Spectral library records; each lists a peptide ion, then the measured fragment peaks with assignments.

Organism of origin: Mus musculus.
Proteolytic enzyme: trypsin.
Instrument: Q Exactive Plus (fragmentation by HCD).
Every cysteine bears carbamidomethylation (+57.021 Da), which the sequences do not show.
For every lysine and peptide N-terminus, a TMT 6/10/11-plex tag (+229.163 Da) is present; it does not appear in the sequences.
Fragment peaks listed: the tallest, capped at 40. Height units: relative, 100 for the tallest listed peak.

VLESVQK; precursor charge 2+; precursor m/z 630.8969
[110.071,5]
[136.075,5]
[173.149,4]
[175.119,6]
[176.159,4]
[188.159,4]
[230.169,65] [tag ion]
[248.180,24]
[301.243,7] [a1]
[317.201,9]
[329.237,11] [b1]
[374.224,4]
[376.274,15] [y1]
[380.293,6]
[390.253,5]
[400.239,4]
[401.242,5]
[410.305,4]
[418.248,38]
[419.252,38]
[428.314,7]
[446.326,5]
[473.328,9]
[487.306,7] [y2-NH3]
[488.310,12]
[503.337,14]
[504.340,31]
[513.321,4]
[514.325,10]
[531.331,32]
[532.336,100]
[544.328,4]
[560.277,4]
[571.365,4] [b3]
[603.364,5]
[603.408,18]
[658.394,4] [b4]
[932.557,5] [y6]
[1103.662,5]
[1105.669,6]
Assignment confidence: almost certain, 99%

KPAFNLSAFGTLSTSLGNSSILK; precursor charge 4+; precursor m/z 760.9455
[110.071,28]
[120.081,72] [imm. F]
[136.075,100]
[171.076,14]
[230.169,45] [tag ion]
[248.180,56]
[315.177,16]
[376.274,88] [y1]
[469.180,20]
[489.358,81] [y2]
[496.270,20]
[508.816,20] [b5²⁺]
[518.317,21]
[532.313,17]
[565.357,28] [b6²⁺]
[579.402,20]
[587.426,14] [b1]
[596.279,13]
[600.369,13]
[602.443,23] [y3]
[608.874,29] [b7²⁺]
[609.375,41] [b7²⁺ isotope]
[635.887,19]
[644.392,54] [b8²⁺]
[644.894,56] [b8²⁺ isotope]
[655.365,16]
[659.331,19]
[689.473,24] [y4]
[717.926,18] [b9²⁺]
[718.427,39]
[746.433,20] [b10²⁺]
[746.936,33] [b10²⁺ isotope]
[783.463,13]
[787.955,44] [b11-H2O²⁺]
[788.456,58] [b11-H2O²⁺ isotope]
[796.959,28] [b11²⁺]
[797.461,49] [b11²⁺ isotope]
[844.994,14] [b12-NH3²⁺]
[854.003,14]
[947.564,19] [y7]
Assignment confidence: almost certain, 99%

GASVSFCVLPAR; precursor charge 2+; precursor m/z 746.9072
[120.081,54] [imm. F]
[133.043,33] [imm. C(cam)]
[141.102,25] [int. PA-CO]
[158.092,14] [y1-NH3]
[169.096,21] [int. PA]
[175.118,87] [y1]
[188.159,16]
[229.129,11] [y2-NH3]
[230.169,100] [tag ion]
[248.180,11]
[259.196,14] [a1]
[287.190,35] [b1]
[326.181,78] [y3-NH3]
[330.232,24] [a2]
[343.207,49] [y3]
[358.227,31] [b2]
[376.275,14]
[380.712,12]
[417.265,12] [a3]
[424.226,16]
[445.260,41] [b3]
[449.297,20]
[456.291,15] [y4]
[516.332,13] [a4]
[544.327,35] [b4]
[549.356,16]
[613.347,16] [b5-H2O]
[631.359,43] [b5]
[714.923,17]
[715.436,16]
[778.426,28] [b6]
[847.447,24]
[938.456,63] [b7]
[949.488,22] [y8]
[1037.523,33] [b8]
[1135.591,14] [y10]
[1150.610,28] [b9]
[1263.650,13]
[1334.684,26]
[1335.684,62]
Assignment confidence: almost certain, 99%